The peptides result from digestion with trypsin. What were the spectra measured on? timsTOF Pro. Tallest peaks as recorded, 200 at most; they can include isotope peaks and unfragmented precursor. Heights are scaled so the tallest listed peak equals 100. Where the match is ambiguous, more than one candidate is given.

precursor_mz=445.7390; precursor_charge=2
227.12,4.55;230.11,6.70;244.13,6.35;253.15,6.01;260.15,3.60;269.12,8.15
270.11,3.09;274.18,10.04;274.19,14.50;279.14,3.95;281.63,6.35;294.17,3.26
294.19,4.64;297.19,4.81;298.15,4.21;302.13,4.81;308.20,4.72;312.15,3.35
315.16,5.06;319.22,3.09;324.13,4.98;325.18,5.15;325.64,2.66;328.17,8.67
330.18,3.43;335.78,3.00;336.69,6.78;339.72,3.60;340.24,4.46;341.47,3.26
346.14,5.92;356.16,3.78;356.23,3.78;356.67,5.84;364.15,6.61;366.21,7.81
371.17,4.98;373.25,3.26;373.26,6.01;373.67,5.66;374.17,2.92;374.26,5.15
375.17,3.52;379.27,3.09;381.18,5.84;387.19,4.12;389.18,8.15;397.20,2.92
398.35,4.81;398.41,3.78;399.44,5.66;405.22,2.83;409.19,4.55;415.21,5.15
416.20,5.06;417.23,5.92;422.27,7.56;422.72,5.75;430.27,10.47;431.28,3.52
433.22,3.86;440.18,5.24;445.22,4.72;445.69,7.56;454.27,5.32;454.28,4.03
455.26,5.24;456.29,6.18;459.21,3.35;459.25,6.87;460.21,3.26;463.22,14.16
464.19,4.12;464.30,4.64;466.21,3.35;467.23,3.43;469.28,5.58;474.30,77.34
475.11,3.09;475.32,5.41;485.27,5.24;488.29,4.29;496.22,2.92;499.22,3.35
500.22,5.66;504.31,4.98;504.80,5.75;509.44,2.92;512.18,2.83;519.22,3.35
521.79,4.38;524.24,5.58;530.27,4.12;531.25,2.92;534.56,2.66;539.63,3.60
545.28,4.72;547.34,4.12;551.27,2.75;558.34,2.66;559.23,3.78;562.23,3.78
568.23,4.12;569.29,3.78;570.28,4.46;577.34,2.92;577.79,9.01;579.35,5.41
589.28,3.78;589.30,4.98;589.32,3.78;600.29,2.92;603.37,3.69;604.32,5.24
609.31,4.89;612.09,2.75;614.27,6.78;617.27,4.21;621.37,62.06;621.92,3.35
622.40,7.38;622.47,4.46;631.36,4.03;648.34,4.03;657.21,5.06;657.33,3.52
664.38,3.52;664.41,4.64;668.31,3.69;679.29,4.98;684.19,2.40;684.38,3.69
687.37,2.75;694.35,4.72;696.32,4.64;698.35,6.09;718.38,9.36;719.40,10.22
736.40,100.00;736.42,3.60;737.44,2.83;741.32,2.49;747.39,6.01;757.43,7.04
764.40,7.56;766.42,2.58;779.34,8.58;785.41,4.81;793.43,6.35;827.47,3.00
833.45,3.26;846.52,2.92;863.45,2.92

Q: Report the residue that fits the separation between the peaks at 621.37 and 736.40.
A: Measured gap 115.03 versus residue mass 115.03: a match to aspartate (D).

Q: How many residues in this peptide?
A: Number of residues: 8.

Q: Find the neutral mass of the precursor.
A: Subtract 1.00728 from the m/z and multiply the result by 2: 889.463 Da.

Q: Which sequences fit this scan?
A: GPDFTVVR
Match probability: 99%
Runners-up: none in contention

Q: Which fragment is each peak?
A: y2 (274.19), y3 (373.26), y4 (474.30), y5 (621.37), y6 (736.40), y7 (833.45), y7²⁺ (417.23), b3 (270.11), y3-NH3 (356.23), y4-H2O (456.29), y5-H2O (603.37), y6-H2O (718.38), b5-H2O (500.22), b7-H2O (698.35), internal DFT (364.15), internal DFTV (463.22)

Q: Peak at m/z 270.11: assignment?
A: The peak at m/z 270.11 comes from b3, that is, the first 3 residues (GPD), charge 1+.